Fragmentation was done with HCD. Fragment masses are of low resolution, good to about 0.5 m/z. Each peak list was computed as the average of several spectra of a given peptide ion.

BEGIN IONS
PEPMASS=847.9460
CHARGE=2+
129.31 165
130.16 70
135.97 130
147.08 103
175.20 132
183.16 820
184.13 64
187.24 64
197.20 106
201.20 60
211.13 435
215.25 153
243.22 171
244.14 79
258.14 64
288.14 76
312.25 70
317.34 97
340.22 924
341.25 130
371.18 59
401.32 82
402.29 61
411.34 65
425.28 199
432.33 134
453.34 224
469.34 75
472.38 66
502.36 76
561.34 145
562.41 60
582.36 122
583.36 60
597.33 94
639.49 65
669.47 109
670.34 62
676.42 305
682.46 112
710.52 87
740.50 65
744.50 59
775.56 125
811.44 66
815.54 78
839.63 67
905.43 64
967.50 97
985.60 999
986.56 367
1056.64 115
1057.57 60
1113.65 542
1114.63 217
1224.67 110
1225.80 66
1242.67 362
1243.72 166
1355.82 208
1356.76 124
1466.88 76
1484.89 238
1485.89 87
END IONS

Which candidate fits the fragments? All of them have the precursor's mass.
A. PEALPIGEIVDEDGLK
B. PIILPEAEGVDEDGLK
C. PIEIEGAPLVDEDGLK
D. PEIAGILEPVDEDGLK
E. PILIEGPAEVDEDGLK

It is C, PIEIEGAPLVDEDGLK.

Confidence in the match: 0.99
Peak labels: 147.08 is y1, 183.16 is a2, 211.13 is b2, 243.22 is y2-NH3, 312.25 is a3, 317.34 is y3, 340.22 is b3, 425.28 is a4, 432.33 is y4, 453.34 is b4, 561.34 is y5, 562.41 is y5 M+1, 582.36 is b5, 583.36 is b5 M+1, 639.49 is b6, 669.47 is y13-H2O(2+), 676.42 is y6, 682.46 is a7, 710.52 is b7, 775.56 is y7, 967.50 is y9-H2O, 985.60 is y9, 986.56 is y9 M+1, 1056.64 is y10, 1057.57 is y10 M+1, 1113.65 is y11, 1114.63 is y11 M+1, 1224.67 is y12-H2O, 1225.80 is y12-H2O M+1, 1242.67 is y12, 1243.72 is y12 M+1, 1355.82 is y13, 1356.76 is y13 M+1, 1466.88 is y14-H2O, 1484.89 is y14, 1485.89 is y14 M+1